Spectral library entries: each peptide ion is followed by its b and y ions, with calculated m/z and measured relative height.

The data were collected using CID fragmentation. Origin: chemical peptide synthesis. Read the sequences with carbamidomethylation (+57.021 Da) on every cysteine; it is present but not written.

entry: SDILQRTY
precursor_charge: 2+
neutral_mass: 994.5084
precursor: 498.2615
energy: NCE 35
Mz: [182.081, 203.066, 283.129, 284.148, 316.150, 340.690, 357.201, 397.232, 407.725, 429.234, 439.230, 454.745, 557.293, 567.289, 680.373, 713.394, 793.457, 814.442]
intensity: [560, 90, 220, 40, 590, 30, 40, 340, 600, 380, 560, 30, 160, 1000, 940, 290, 240, 780]
ion: ["y1", "b2", "y2", "y4(2+)", "b3", "y5(2+)", "b6(2+)", "y6(2+)", "b7(2+)", "b4", "y3", "y7(2+)", "b5", "y4", "y5", "b6", "y6", "b7"]

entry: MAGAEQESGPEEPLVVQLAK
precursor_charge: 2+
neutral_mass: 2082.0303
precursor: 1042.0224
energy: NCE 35
Mz: [331.143, 459.293, 460.186, 558.361, 588.245, 611.856, 640.366, 657.429, 683.882, 717.287, 770.513, 804.319, 812.433, 861.341, 867.566, 876.954, 912.473, 940.984, 958.393, 976.502, 996.609, 1087.436, 1125.651, 1216.479, 1222.704, 1279.726, 1313.531, 1366.758, 1426.615, 1495.800, 1525.684, 1623.859, 1624.752, 1752.811, 1865.895, 1936.932]
intensity: [40, 280, 110, 520, 120, 10, 20, 180, 20, 240, 30, 250, 100, 300, 1000, 60, 60, 230, 10, 50, 300, 130, 20, 530, 930, 980, 10, 940, 130, 300, 320, 80, 330, 100, 60, 10]
ion: ["b4", "y4", "b5", "y5", "b6", "y11(2+)", "y12(2+)", "y6", "y13(2+)", "b7", "y7", "b8", "y15(2+)", "b9", "y8", "y16(2+)", "y17(2+)", "y18(2+)", "b10", "y19(2+)", "y9", "b11", "y10", "b12", "y11", "y12", "b13", "y13", "b14", "y14", "b15", "y15", "b16", "b17", "b18", "b19"]

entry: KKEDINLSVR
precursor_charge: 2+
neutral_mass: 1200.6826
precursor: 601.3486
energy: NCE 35
Mz: [175.119, 257.197, 274.187, 361.219, 386.240, 421.243, 474.303, 501.267, 537.301, 588.346, 614.351, 701.430, 728.394, 816.457, 841.478, 928.510, 945.500, 1027.578, 1073.595]
intensity: [10, 50, 10, 50, 20, 30, 40, 100, 1000, 150, 30, 300, 20, 250, 30, 30, 610, 40, 170]
ion: ["y1", "b2", "y2", "y3", "b3", "b7(2+)", "y4", "b4", "y9(2+)", "y5", "b5", "y6", "b6", "y7", "b7", "b8", "y8", "b9", "y9"]

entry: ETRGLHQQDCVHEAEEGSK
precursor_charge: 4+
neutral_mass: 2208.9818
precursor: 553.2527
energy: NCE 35
Mz: [232.126, 234.145, 275.129, 291.166, 347.685, 375.169, 387.199, 411.714, 420.209, 420.844, 444.220, 463.530, 475.744, 487.893, 493.233, 506.216, 530.907, 533.257, 557.304, 573.248, 589.597, 597.601, 608.604, 613.273, 620.289, 630.762, 640.615, 659.622, 662.807, 688.633, 694.363, 731.336, 749.331, 758.820, 795.858, 822.422, 831.376, 886.390, 895.897, 960.419, 988.929]
intensity: [29, 59, 29, 441, 382, 29, 59, 471, 353, 59, 559, 59, 118, 794, 118, 206, 1000, 323, 88, 471, 88, 706, 147, 323, 588, 294, 412, 529, 471, 323, 1000, 353, 971, 206, 59, 59, 88, 177, 59, 59, 59]
ion: ["b6(3+)", "y2", "y5(2+)", "y3", "b6(2+)", "y7(2+)", "b3", "b7(2+)", "y4", "y11(3+)", "b4", "y12(3+)", "b8(2+)", "b12(3+)", "y9(2+)", "y13(3+)", "b13(3+)", "b9(2+)", "b5", "y10(2+)", "y15(3+)", "b15(3+)", "y16(3+)", "b10(2+)", "y6", "y11(2+)", "b16(3+)", "b17(3+)", "b11(2+)", "b18(3+)", "b6", "b12(2+)", "y7", "y13(2+)", "b13(2+)", "b7", "b14(2+)", "y8", "b15(2+)", "b16(2+)", "b17(2+)"]

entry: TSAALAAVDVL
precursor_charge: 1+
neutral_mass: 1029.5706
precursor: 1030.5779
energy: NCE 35
Mz: [515.282, 586.320, 587.340, 685.388, 800.415, 899.483]
intensity: [30, 70, 20, 200, 470, 1000]
ion: ["b6", "b7", "y6", "b8", "b9", "b10"]

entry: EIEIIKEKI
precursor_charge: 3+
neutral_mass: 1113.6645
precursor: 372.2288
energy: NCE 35
Mz: [132.102, 243.134, 259.171, 260.197, 315.713, 363.723, 372.177, 389.239, 428.245, 436.776, 485.261, 492.292, 493.318, 517.334, 630.419]
intensity: [40, 60, 220, 20, 1000, 120, 480, 50, 90, 500, 40, 90, 40, 150, 110]
ion: ["y1", "b2", "y4(2+)", "y2", "y5(2+)", "b6(2+)", "b3", "y3", "b7(2+)", "y7(2+)", "b4", "b8(2+)", "y8(2+)", "y4", "y5"]

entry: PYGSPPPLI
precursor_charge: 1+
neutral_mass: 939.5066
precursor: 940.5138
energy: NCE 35
Mz: [342.239, 405.177, 439.292, 502.230, 536.344, 599.282, 623.376, 809.419]
intensity: [50, 40, 280, 30, 1000, 10, 30, 90]
ion: ["y3", "b4", "y4", "b5", "y5", "b6", "y6", "b8"]

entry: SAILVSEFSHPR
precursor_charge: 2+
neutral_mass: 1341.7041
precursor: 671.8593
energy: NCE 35
Mz: [272.160, 385.245, 409.231, 430.206, 479.741, 484.313, 496.263, 536.283, 571.345, 592.825, 628.343, 643.331, 700.388, 772.374, 847.456, 859.406, 934.488, 958.474, 1071.547]
intensity: [110, 50, 60, 20, 20, 30, 60, 60, 80, 90, 30, 1000, 20, 40, 10, 250, 20, 120, 110]
ion: ["b3", "b4", "y3", "y7(2+)", "y8(2+)", "b5", "y4", "y9(2+)", "b6", "y10(2+)", "y11(2+)", "y5", "b7", "y6", "b8", "y7", "b9", "y8", "b10"]

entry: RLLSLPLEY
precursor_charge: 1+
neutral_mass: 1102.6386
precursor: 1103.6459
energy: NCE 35
Mz: [383.277, 470.309, 521.261, 583.393, 634.345, 680.445, 793.529, 922.572]
intensity: [20, 60, 90, 110, 20, 20, 100, 1000]
ion: ["b3", "b4", "y4", "b5", "y5", "b6", "b7", "b8"]